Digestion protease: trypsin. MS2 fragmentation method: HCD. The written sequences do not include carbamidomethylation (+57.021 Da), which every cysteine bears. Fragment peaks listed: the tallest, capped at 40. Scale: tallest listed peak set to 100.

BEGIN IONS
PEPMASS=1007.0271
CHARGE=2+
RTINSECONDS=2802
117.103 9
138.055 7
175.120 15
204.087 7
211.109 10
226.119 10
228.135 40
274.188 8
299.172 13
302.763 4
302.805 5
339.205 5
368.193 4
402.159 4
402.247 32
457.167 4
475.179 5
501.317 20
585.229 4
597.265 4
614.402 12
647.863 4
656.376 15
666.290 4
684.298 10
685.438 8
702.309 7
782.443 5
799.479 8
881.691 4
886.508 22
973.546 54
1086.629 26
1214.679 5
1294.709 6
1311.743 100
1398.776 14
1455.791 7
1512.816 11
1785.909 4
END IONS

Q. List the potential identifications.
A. VQASDGGSPQLSSNALVQVR
Certainty: 0.99

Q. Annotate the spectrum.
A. 175.120 = y1+; 211.109 = b2-NH3+; 226.119 = int(PQ); 228.135 = b2+; 274.188 = y2+; 299.172 = b3+; 339.205 = int(PQL); 368.193 = b4-H2O+; 402.247 = y3+; 501.317 = y4+; 597.265 = b7-H2O+; 614.402 = y5+; 647.863 = y12-NH3++; 656.376 = y12++; 684.298 = b8-H2O+; 685.438 = y6+; 702.309 = b8+; 799.479 = y7+; 886.508 = y8+; 973.546 = y9+; 1086.629 = y10+; 1214.679 = y11+; 1294.709 = y12-NH3+; 1311.743 = y12+; 1398.776 = y13+; 1455.791 = y14+; 1512.816 = y15+; 1785.909 = y18+